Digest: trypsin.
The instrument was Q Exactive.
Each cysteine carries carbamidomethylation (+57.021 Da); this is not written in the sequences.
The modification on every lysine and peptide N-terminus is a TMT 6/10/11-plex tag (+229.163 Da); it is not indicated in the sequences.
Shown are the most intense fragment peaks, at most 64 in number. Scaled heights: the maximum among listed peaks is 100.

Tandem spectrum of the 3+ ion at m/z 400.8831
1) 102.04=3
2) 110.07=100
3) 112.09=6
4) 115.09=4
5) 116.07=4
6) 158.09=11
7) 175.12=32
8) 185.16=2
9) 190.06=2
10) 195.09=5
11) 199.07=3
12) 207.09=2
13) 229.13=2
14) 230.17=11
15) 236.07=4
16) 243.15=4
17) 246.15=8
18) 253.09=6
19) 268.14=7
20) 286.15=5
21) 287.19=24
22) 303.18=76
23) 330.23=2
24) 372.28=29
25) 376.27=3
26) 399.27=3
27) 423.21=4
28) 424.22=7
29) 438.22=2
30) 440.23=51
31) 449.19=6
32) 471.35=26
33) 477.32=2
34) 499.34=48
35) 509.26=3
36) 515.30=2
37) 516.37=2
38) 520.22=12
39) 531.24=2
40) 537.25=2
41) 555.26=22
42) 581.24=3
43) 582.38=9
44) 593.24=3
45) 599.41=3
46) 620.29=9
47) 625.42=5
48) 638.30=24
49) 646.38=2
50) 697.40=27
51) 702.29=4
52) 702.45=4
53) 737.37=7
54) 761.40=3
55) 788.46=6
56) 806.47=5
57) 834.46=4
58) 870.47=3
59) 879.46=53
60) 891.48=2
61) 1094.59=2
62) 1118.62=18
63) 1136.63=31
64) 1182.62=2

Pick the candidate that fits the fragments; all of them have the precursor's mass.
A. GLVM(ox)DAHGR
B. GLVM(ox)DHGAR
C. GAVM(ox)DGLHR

B, i.e. GLVM(ox)DHGAR.

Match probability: 99%
What each peak is:
- imm. H, 110.07
- imm. R-NH3, 112.09
- y1-NH3, 158.09
- y1, 175.12
- HG internal, 195.09
- y2-NH3, 229.13
- cleaved tag, 230.17
- y2, 246.15
- DH internal, 253.09
- y3-NH3, 286.15
- b1, 287.19
- y3, 303.18
- a2, 372.28
- y4-NH3, 423.21
- y4, 440.23
- a3, 471.35
- b3, 499.34
- y5-H2O, 537.25
- y5, 555.26
- b4-CH4SO, 582.38
- y6-CH4SO, 638.30
- b4, 646.38
- b5-CH4SO, 697.40
- y6, 702.29
- y7-CH4SO, 737.37
- b5, 761.40
- b6-CH4SO, 834.46
- b7-CH4SO, 891.48